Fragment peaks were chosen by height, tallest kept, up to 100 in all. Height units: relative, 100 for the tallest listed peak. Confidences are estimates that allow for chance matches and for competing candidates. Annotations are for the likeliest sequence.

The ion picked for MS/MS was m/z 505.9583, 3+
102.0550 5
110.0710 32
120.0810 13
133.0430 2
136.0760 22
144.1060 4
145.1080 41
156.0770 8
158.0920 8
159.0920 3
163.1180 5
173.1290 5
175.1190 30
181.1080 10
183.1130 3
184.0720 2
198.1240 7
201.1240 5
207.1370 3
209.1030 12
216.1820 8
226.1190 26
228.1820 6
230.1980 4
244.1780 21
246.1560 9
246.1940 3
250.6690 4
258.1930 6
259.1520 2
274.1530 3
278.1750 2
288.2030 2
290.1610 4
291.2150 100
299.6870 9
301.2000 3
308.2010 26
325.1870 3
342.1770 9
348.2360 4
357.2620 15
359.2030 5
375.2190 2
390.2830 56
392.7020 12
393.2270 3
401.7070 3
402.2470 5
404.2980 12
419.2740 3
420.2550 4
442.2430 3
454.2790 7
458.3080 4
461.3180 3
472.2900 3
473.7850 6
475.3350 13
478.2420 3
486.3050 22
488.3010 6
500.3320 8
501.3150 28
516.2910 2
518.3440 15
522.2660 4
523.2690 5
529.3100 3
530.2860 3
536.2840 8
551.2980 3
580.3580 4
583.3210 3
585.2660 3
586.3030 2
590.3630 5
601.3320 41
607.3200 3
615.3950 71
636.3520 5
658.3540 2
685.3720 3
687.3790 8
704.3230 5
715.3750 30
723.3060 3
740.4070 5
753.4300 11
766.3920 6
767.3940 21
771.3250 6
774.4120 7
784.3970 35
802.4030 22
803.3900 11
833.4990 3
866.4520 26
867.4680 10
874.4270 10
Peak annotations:
m/z 102.0550: imm(E)
m/z 145.1080: intact tag
m/z 198.1240: PQ-CO internal
m/z 216.1820: a1
m/z 226.1190: PQ internal
m/z 244.1780: b1
m/z 291.2150: y1
m/z 299.6870: y4-NH3++
m/z 308.2010: y4++
m/z 325.1870: VPQ internal
m/z 357.2620: b2
m/z 390.2830: y2
m/z 458.3080: a3
m/z 486.3050: b3
m/z 500.3320: y3-H2O
m/z 501.3150: y3-NH3
m/z 518.3440: y3
m/z 583.3210: b4-H2O
m/z 601.3320: b4
m/z 615.3950: y4
m/z 687.3790: a5
m/z 715.3750: b5
m/z 774.4120: a6
m/z 784.3970: b6-H2O
m/z 802.4030: b6
Candidate: [+144.1021]-VLEDNSVPQVK[+144.1021] (secure)
PTMs: an iTRAQ 4-plex tag on the N-terminus and an iTRAQ 4-plex tag on K11; Formula: C61[13C]6H114N16[15N]2O21; Share of listed intensity explained: 55%; Bonds covered: 10 of 10; Source protein: Pyruvate dehydrogenase E1 component subunit beta, mitochondrial (Pdhb, Q9D051); Precursor neutral mass: 1514.853 Da

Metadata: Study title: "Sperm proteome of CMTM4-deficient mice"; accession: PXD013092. Derived from Mus musculus. Recorded for this sample: material: sperm; itraq mix: Cmtm4 knockout and wild type. The proteins were cleaved with trypsin. The mass spectrometer used for acquisition was Q Exactive.